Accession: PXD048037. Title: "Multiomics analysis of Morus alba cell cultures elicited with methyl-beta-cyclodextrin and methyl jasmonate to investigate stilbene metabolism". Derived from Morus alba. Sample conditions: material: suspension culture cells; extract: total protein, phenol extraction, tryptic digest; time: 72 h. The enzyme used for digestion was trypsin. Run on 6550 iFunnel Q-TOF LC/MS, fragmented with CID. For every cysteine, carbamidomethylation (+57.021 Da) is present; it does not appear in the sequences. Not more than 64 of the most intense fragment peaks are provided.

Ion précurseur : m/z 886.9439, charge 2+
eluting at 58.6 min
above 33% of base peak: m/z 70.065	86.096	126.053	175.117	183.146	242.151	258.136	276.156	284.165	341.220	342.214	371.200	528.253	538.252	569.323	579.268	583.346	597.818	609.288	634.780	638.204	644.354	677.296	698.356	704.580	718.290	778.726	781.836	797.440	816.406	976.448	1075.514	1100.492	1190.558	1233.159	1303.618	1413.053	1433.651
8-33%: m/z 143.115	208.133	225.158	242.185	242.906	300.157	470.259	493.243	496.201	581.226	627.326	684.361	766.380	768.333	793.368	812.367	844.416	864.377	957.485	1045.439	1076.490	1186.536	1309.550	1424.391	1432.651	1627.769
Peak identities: 276.16 -> y(2); 644.35 -> y(6); 816.41 -> y(8); 976.45 -> y(9); 1075.51 -> y(10); 538.25 -> y(10)++; 1190.56 -> y(11); 1303.62 -> y(12); 1432.65 -> y(13); 766.38 -> y(14)++; 242.15 -> b(3); 341.22 -> b(4); 470.26 -> b(5); 583.35 -> b(6); 797.44 -> b(8); 957.49 -> b(9); 1186.54 -> b(12); 569.32 -> y(5)-H2O; 627.33 -> y(6)-NH3; 793.37 -> y(15)-NH3++; 143.12 -> a(2); 300.16 -> int. AVE; 70.07 -> imm(P); 86.10 -> imm(L/I)
Possible sequences:
* AVAVELDVCGDGPTIEK (confidence 99%)
Chemical formula: C75H125N19O28S; Theoretical neutral mass: 1771.8662 Da; Explained intensity: 41%; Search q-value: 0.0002; Order taken from the database: A1-A3, G10-D11, P13-I15, E16-K17